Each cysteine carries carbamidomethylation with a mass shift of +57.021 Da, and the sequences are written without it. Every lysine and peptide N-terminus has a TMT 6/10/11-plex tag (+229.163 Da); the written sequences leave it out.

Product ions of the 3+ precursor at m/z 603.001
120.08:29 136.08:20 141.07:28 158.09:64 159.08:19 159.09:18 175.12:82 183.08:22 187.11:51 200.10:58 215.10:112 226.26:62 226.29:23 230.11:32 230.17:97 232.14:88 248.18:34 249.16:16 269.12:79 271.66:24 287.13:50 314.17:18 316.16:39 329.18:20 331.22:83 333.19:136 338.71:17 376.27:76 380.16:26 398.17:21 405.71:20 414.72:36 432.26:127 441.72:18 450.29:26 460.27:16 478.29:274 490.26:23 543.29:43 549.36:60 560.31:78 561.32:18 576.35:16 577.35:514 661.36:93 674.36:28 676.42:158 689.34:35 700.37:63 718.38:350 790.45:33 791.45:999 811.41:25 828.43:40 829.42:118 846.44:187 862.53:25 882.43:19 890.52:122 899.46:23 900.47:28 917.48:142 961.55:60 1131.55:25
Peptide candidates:
* TFVVDVAQGTQVTGR | confident, 99%
Elemental formula: C76[13C]4H132N21[15N]O25; Theoretical neutral mass: 1805.9839 Da; Intensity explained: 86%; Cleavages seen: 14 of 14; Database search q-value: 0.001; Species: Homo sapiens; Measured neutral mass: 1805.981 Da
Ions assigned:
- immonium F, 120.08
- int(GT-H2O), 141.07
- y1-NH3, 158.09
- int(GT), 159.08
- y1, 175.12
- int(VD-CO), 187.11
- int(AQ), 200.10
- int(VD), 215.10
- int(TQ), 230.11
- tag ion, 230.17
- y2, 232.14
- int(QGT-H2O), 269.12
- y5-H2O 2+, 271.66
- int(QGT), 287.13
- int(VVD), 314.17
- y3-NH3, 316.16
- int(TQV), 329.18
- b1, 331.22
- y3, 333.19
- y8-H2O 2+, 414.72
- y4, 432.26
- a2, 450.29
- b2-H2O, 460.27
- b2, 478.29
- a3, 549.36
- y5, 560.31
- b3, 577.35
- y6, 661.36
- b4, 676.42
- y7-H2O, 700.37
- y7, 718.38
- b5, 791.45
- y8-H2O, 828.43
- y8-NH3, 829.42
- y8, 846.44
- b6, 890.52
- y9, 917.48
- b7, 961.55

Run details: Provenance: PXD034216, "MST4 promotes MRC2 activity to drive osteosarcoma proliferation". Source species: Homo sapiens. Sample conditions: strain: SaOS-2; material: osteosarcoma cells; tmt mix: MST4 overexpression and empty vector control, three replicates each. Protease used: trypsin. The measurements used Orbitrap Fusion as the mass spectrometer and HCD for fragmentation.